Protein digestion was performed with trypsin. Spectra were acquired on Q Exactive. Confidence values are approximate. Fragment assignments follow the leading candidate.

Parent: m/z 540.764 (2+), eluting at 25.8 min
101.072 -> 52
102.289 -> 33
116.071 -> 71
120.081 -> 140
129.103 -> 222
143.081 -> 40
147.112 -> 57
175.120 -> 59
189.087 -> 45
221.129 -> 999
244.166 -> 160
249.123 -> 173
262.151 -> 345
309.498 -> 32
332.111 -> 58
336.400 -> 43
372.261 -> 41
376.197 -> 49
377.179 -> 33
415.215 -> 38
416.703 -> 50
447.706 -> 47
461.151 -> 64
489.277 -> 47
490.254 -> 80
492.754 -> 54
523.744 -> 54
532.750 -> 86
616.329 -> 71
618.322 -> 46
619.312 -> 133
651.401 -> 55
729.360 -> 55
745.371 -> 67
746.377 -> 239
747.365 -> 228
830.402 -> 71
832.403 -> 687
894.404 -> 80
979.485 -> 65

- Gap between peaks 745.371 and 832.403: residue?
  That is a gap of 87.032, so it matches serine (S) (residue mass 87.032).

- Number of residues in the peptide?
  Peptide length = 9 residues.

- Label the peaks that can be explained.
  147.112 is y1 +K, 244.166 is y2 +P, 372.261 is y3 +K, 616.329 is y5 +DE, 745.371 is y6 +E, 832.403 is y7 +S, 416.703 is y7²⁺, 249.123 is b2 +TF, 129.103 is y1-H2O, 221.129 is a2, 332.111 is int(SED), 461.151 is int(SEDE), 120.081 is imm. F

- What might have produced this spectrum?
  TFSEDEKPK (0.99)

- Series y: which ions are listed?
  y1, y2, y3, y5, y6 and y7.